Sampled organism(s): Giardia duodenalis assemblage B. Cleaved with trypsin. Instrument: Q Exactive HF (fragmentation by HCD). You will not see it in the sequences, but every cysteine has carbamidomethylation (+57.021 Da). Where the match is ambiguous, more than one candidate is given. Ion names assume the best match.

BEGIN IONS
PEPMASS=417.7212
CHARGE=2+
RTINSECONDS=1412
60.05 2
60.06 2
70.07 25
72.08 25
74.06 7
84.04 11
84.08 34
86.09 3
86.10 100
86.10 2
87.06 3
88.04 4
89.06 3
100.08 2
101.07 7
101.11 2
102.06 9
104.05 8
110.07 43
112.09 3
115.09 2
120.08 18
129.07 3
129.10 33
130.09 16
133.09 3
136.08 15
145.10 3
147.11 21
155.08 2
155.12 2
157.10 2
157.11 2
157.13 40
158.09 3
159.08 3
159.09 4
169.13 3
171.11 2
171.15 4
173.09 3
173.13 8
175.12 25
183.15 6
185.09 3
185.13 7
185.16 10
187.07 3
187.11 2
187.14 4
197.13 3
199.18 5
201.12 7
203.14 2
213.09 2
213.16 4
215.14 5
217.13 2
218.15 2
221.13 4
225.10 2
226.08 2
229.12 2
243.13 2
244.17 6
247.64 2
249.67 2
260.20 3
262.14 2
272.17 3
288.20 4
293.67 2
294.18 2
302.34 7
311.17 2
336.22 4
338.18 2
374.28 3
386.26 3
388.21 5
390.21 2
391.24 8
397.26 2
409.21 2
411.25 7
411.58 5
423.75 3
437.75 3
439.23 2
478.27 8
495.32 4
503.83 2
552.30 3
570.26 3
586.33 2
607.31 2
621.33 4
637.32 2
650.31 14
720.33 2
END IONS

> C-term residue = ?
The residue is lysine (K).

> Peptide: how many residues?
Its length is 8 residues.

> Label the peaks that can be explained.
147.11	y1 +K
294.18	y2 +F
391.24	y3 +P
478.27	y4 +S
650.31	y6 +GD
185.13	b2 +AI
129.10	y1-18
130.09	y1-17
157.13	a2
60.05	immonium S
70.07	immonium P
84.08	immonium K-17
86.10	immonium L/I
88.04	immonium D
101.11	immonium K
120.08	immonium F

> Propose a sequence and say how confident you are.
AIGDSPFK
Match confidence: almost certain